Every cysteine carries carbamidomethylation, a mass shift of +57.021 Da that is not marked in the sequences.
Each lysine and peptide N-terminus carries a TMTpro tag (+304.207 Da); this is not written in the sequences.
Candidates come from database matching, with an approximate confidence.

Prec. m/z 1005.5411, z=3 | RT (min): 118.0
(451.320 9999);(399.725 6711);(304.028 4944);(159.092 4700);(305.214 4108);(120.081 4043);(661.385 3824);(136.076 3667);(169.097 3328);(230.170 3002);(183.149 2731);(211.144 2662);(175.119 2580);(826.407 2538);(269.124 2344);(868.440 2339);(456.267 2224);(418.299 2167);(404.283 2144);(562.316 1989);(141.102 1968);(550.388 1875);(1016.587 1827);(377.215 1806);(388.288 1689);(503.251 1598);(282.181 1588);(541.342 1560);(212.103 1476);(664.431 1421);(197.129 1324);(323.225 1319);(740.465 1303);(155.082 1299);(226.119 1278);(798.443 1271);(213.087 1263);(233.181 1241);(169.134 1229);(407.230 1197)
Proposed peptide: WQGLVQPAACVTTWDTGVPLELLR - 0.60
Observed mass: 3013.601 Da
Fragment matches: 175.119 y1 +R, 740.465 y6, 1016.587 b6, 159.092 immonium W, 305.214 tag ion

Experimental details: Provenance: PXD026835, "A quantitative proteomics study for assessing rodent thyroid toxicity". The sample was taken from Rattus norvegicus. Conditions of this sample: strain: Wistar (RjHan:WI), male; material: liver; fraction: 2. The protease here was trypsin. Instrument: Q Exactive HF; fragmentation: HCD.